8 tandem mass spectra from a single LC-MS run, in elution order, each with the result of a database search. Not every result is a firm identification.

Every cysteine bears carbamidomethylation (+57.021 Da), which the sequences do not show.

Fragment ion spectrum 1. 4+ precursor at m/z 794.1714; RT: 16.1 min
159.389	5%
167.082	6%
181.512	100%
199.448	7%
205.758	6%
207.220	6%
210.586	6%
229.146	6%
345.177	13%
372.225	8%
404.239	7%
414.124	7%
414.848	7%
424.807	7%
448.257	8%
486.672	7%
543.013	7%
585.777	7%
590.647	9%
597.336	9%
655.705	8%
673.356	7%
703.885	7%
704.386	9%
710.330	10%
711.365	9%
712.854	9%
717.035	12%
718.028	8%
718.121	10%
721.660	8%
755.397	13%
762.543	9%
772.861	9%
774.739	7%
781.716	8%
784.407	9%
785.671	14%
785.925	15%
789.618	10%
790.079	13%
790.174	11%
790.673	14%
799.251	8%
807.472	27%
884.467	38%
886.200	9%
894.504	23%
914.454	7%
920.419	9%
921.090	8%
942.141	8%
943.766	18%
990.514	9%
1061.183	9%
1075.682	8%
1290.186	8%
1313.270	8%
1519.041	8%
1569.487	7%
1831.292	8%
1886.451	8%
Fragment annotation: {"372.225": "y3", "597.336": "y5", "807.472": "y7", "404.239": "y7²⁺", "894.504": "y8", "703.885": "y13²⁺", "884.467": "b18²⁺", "704.386": "y13²⁺+i"}
Call: KSLLGPLAHHSNNVGGGQPNSTLSPLPQPQK 60%
Observed mass: 3172.656 Da

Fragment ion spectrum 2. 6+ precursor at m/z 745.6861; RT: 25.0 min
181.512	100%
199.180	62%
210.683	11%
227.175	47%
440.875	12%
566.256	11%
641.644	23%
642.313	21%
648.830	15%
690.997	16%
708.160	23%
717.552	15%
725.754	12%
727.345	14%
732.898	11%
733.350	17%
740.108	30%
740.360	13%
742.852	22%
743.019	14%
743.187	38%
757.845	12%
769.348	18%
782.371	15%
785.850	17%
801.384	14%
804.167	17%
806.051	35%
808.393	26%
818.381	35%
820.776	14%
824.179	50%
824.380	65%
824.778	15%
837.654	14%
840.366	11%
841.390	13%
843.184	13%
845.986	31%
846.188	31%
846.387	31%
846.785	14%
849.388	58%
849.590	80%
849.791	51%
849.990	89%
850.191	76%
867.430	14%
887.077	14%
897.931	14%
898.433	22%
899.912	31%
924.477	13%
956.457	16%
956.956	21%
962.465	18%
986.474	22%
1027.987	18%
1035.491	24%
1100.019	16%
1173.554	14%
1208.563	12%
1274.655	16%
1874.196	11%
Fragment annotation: {"440.875": "y10³⁺", "818.381": "y13²⁺", "899.912": "y14²⁺", "956.457": "y15²⁺", "1035.491": "y17²⁺", "733.350": "y18³⁺", "782.371": "y19³⁺", "1208.563": "y20²⁺", "806.051": "y20³⁺", "227.175": "b2", "841.390": "b15²⁺", "897.931": "b16²⁺", "641.644": "b17³⁺", "199.180": "a2", "742.852": "prec-NH3⁶⁺", "743.019": "prec-NH3⁶⁺+i", "743.187": "prec-NH3⁶⁺+2i", "898.433": "b16²⁺+i", "956.956": "y15²⁺+i"}
Call: LLQTYACSHNSHTPAIQMAFQGTLYVTDRHTCFSVEER 90%
PTMs: only the fixed ones
Molecular formula: C193H294N56O61S3
Mass error: -1.3 ppm
Source protein: GRAM domain-containing protein (CHLRE_02g081100v5, A0A2K3E0J1)
Location: 238-275
Protein's organism: Chlamydomonas reinhardtii
Observed mass: 4468.073 Da

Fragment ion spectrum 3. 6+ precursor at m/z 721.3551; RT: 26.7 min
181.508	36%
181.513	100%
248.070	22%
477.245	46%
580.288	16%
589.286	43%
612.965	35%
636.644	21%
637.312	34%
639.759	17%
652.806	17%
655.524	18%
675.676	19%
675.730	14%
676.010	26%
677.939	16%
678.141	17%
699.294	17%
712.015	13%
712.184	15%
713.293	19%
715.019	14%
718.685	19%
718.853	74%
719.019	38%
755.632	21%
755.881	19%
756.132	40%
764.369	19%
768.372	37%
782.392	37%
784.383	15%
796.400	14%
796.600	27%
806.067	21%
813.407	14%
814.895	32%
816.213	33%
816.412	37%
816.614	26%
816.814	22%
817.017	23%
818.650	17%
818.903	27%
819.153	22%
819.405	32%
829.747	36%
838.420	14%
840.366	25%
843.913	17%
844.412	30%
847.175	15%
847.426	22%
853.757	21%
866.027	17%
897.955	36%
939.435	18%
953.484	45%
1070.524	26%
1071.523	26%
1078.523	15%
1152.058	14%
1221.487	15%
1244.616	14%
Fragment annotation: {"953.484": "y8", "477.245": "y8²⁺", "897.955": "y15²⁺", "675.676": "y17³⁺", "1070.524": "y18²⁺", "1152.058": "y19²⁺", "768.372": "y19³⁺", "806.067": "y20³⁺", "829.747": "y21³⁺", "248.070": "b2", "840.366": "b8", "939.435": "b9", "652.806": "b12²⁺", "814.895": "b15²⁺", "589.286": "b16³⁺", "612.965": "b17³⁺", "636.644": "b18³⁺", "1078.523": "b29³⁺", "838.420": "y7-H2O", "676.010": "y17³⁺+i"}
Call: SCVAHDAVVLHDPLNHAAIYDMVPRPPEQHPGNSYLFR 90%
PTMs: only the fixed ones
Molecular formula: C192H288N56O55S2
Mass error: -0.8 ppm
Source protein: Ion transport domain-containing protein (CHLRE_02g112200v5, A0A2K3E314)
Location: 816-853
Protein's organism: Chlamydomonas reinhardtii
Observed mass: 4322.087 Da

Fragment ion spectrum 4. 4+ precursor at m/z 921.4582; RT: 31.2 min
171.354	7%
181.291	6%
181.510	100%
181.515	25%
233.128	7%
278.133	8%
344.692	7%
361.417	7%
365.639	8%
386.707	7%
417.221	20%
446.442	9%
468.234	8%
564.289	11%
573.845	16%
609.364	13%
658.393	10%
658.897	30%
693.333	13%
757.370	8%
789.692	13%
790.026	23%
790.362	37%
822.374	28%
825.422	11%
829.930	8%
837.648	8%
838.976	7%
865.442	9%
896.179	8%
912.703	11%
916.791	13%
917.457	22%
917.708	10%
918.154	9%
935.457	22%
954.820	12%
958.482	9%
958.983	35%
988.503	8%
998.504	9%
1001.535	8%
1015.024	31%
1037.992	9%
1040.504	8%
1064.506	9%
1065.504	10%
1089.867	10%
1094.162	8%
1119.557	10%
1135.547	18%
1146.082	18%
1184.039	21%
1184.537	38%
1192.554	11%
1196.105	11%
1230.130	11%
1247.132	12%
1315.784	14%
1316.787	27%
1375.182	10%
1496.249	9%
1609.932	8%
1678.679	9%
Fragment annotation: {"417.221": "y3", "564.289": "y4", "693.333": "y5", "822.374": "y6", "935.457": "y7", "468.234": "y7²⁺", "1064.506": "y8", "1192.554": "y9", "829.930": "b14²⁺", "865.442": "b15²⁺", "958.482": "b17²⁺", "1015.024": "b18²⁺", "916.791": "b24³⁺", "1040.504": "b27³⁺", "917.457": "y7-H2O", "1065.504": "y8+i"}
Call: KEQRPLPPM(+15.99)PPELEAGELPYTTQEIEEFNQR 90%
PTMs: oxidation on M9
Molecular formula: C162H252N42O54S
Mass error: +1.4 ppm
Source protein: C2HC/C3H-type domain-containing protein (CHLRE_03g185950v5, A0A2K3DY33)
Location: 265-295
Protein's organism: Chlamydomonas reinhardtii
Observed mass: 3681.804 Da

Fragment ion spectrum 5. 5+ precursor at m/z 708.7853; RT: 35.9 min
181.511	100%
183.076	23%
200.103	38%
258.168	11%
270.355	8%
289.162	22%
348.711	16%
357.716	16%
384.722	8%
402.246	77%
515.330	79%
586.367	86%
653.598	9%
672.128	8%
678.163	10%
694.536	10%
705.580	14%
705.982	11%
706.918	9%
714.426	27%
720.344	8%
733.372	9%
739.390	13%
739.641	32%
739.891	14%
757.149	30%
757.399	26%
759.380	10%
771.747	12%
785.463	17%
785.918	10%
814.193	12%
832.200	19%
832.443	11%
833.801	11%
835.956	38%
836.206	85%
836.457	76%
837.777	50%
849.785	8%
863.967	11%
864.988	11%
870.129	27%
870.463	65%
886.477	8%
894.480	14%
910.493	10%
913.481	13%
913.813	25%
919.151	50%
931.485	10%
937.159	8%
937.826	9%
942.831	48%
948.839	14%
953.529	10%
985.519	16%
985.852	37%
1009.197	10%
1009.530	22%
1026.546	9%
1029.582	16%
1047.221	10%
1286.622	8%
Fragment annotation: {"289.162": "y2", "402.246": "y3", "515.330": "y4", "258.168": "y4²⁺", "586.367": "y5", "714.426": "y6", "357.716": "y6²⁺", "785.463": "y7", "1029.582": "y9", "894.480": "y16²⁺", "200.103": "b2", "913.481": "b8", "837.777": "b22³⁺", "870.129": "b23³⁺", "919.151": "b24³⁺", "942.831": "b25³⁺", "985.519": "b26³⁺", "1009.197": "b27³⁺", "384.722": "y7-NH3²⁺", "183.076": "b2-NH3", "870.463": "b23³⁺+i", "985.852": "b26³⁺+i", "1009.530": "b27³⁺+i"}
Call: AQNEQLKTELLLENKFSVRPGDPFAQALINR 90%
PTMs: none
Molecular formula: C157H255N45O48
Mass error: +0.1 ppm
Source protein: Outer dynein arm protein 1 (ODA1, A8JF70)
Location: 45-75
Protein's organism: Chlamydomonas reinhardtii
Observed mass: 3538.890 Da

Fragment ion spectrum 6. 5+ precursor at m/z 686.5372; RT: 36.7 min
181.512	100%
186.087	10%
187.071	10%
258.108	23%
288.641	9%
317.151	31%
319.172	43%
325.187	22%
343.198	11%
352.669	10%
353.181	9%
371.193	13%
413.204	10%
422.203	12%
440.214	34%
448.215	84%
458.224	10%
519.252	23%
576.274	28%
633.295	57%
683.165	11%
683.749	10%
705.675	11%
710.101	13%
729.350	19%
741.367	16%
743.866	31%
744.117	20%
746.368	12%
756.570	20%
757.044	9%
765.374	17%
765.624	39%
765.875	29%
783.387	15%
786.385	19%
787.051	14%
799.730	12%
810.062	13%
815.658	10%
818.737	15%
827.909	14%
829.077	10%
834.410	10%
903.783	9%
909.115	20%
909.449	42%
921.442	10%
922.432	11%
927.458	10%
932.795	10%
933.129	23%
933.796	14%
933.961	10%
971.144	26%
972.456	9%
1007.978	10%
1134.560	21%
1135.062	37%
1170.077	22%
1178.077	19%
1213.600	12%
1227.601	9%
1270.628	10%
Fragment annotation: {"319.172": "y3", "448.215": "y4", "519.252": "y5", "576.274": "y6", "288.641": "y6²⁺", "633.295": "y7", "317.151": "y7²⁺", "352.669": "y8²⁺", "972.456": "y21²⁺", "1007.978": "y22²⁺", "786.385": "y26³⁺", "810.062": "y27³⁺", "187.071": "b2", "258.108": "b3", "371.193": "b4", "458.224": "b5", "783.387": "b8", "1270.628": "b26²⁺", "909.115": "b29³⁺", "932.795": "b30³⁺", "353.181": "b4-H2O", "440.214": "b5-H2O", "765.374": "b8-H2O", "343.198": "a4", "186.087": "GGA internal", "413.204": "SPLD internal", "909.449": "b29³⁺+i", "933.129": "b30³⁺+i"}
Call: EGAISPLDFAAATAVATGFHRPQSSGGAGAGGAESGR 90%
PTMs: none
Molecular formula: C145H226N46O51
Mass error: -0.3 ppm
Source protein: Flagellar associated protein (CHLRE_03g144887v5, A0A2K3DV63)
Location: 60-96
Protein's organism: Chlamydomonas reinhardtii
Observed mass: 3427.650 Da

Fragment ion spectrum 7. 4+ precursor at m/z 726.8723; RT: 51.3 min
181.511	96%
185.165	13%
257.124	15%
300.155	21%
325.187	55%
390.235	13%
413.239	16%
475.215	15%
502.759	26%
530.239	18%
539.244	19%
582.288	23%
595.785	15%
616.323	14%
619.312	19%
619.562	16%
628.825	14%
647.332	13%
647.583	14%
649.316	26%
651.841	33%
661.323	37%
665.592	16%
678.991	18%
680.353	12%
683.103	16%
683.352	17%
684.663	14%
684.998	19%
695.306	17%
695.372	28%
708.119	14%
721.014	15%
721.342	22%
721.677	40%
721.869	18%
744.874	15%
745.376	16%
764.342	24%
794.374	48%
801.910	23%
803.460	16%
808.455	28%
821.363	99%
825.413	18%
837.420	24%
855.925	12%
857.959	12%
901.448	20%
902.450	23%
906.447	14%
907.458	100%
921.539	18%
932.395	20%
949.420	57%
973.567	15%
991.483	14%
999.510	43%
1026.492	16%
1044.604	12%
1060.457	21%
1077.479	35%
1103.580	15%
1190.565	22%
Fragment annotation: {"390.235": "y4", "649.316": "y7", "764.342": "y8", "821.363": "y9", "949.420": "y10", "475.215": "y10²⁺", "1077.479": "y11", "539.244": "y11²⁺", "1190.565": "y12", "595.785": "y12²⁺", "837.420": "y17²⁺", "901.448": "y18²⁺", "999.510": "y20²⁺", "413.239": "b4", "794.374": "b7", "907.458": "b8", "1103.580": "b10", "932.395": "y10-NH3", "1060.457": "y11-NH3", "530.239": "y11-H2O²⁺", "185.165": "a2", "257.124": "QQ internal", "300.155": "VAE internal", "325.187": "PVQ internal", "582.288": "PVQAGE internal"}
Call: IVAEM(+15.99)YALPVQAGEILIQQGDSGDAATK 90%
PTMs: oxidation on M5
Molecular formula: C126H206N32O44S
Mass error: +0.5 ppm
Source protein: cGMP-dependent protein kinase (CHLRE_12g493250v5, A8JDQ7)
Location: 83-110
Protein's organism: Chlamydomonas reinhardtii
Observed mass: 2903.460 Da

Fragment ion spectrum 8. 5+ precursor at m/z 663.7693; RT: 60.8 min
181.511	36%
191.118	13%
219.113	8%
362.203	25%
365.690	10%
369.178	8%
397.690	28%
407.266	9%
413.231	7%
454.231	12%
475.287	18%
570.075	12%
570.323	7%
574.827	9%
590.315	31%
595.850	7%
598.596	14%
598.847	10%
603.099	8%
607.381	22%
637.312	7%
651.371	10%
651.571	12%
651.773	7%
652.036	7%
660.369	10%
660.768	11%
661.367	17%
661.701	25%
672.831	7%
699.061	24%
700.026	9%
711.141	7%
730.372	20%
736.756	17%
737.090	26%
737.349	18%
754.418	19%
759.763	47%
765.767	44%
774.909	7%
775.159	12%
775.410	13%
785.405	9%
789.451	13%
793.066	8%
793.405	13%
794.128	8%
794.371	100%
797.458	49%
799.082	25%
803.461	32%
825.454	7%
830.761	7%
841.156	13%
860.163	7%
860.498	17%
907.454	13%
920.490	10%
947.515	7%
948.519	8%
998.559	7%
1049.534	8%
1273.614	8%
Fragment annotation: {"362.203": "y4", "475.287": "y5", "590.315": "y6", "737.349": "y7", "369.178": "y7²⁺", "794.371": "y8", "397.690": "y8²⁺", "907.454": "y9", "454.231": "y9²⁺", "785.405": "b7", "661.367": "b17³⁺", "699.061": "b18³⁺", "736.756": "b19³⁺", "765.767": "b20³⁺", "803.461": "b21³⁺", "841.156": "b22³⁺", "860.163": "b23³⁺", "947.515": "b25³⁺", "730.372": "y8-CH4SO", "365.690": "y8-CH4SO²⁺", "660.369": "prec-NH3⁵⁺", "661.701": "b17³⁺+i", "737.090": "b19³⁺+i", "860.498": "b23³⁺+i"}
Call: KADELLDLVWKPIHSVHLISLIGM(+15.99)DLGGTK 90%
PTMs: oxidation on M24
Molecular formula: C151H248N38O43S
Mass error: -0.2 ppm
Observed mass: 3313.810 Da

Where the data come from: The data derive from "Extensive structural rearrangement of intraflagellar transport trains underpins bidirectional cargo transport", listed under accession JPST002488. Origin (species): Chlamydomonas reinhardtii. Sample conditions: strain: CC-4422 (dhc1b-3, mt+); genotype: dhc1b-3 temperature-sensitive dynein-2 heavy chain mutant; material: cilia; treatment: 34 °C for 10 hours, in situ DSSO cross-linking; medium: Tris-acetate-phosphate (TAP); extract: DSSO cross-linked peptides, size exclusion chromatography fraction; fraction: SEC A4. Enzyme: trypsin. The instrument was Orbitrap Eclipse.